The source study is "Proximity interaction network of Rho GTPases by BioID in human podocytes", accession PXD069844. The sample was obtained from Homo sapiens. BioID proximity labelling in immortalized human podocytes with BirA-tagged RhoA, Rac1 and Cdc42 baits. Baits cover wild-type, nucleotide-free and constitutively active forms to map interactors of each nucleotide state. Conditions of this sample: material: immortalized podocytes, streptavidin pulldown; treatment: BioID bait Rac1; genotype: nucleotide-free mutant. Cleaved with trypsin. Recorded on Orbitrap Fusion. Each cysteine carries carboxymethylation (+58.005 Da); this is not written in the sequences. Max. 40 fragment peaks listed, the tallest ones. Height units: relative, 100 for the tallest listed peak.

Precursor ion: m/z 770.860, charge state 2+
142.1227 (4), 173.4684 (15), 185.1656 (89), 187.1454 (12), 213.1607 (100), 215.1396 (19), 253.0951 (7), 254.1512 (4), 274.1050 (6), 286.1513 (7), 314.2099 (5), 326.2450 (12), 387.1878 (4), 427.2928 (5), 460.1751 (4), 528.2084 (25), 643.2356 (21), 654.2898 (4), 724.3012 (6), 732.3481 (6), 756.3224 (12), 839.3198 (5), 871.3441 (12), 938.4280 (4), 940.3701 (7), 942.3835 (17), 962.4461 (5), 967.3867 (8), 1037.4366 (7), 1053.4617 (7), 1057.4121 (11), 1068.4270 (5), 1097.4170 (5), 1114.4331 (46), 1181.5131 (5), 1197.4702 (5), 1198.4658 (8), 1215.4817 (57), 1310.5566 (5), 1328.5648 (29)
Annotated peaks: 185.17 is a2; 187.15 is IT-CO internal; 213.16 is b2; 215.14 is IT internal; 253.10 is DH internal; 274.11 is TGD internal; 314.21 is VIT internal; 326.25 is b3; 387.19 is ITGD internal; 427.29 is b4; 528.21 is y4; 643.24 is y5; 756.32 is y6; 871.34 is y7; 942.38 is y8; 1057.41 is y9; 1114.43 is y10; 1197.47 is y11-H2O; 1198.47 is y11-NH3; 1215.48 is y11; 1310.56 is y12-H2O; 1328.56 is y12
Ranked matches:
1. IVITGDADIDHDQE - 99%
Modifications: none
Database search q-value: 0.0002
From protein: Isoform 4 of Band 4.1-like protein 3 (EPB41L3, Q9Y2J2-4)
Position in protein: 870-883
Measured neutral mass: 1539.705 Da
Order not shown by the fragments: I1-V2, H11-E14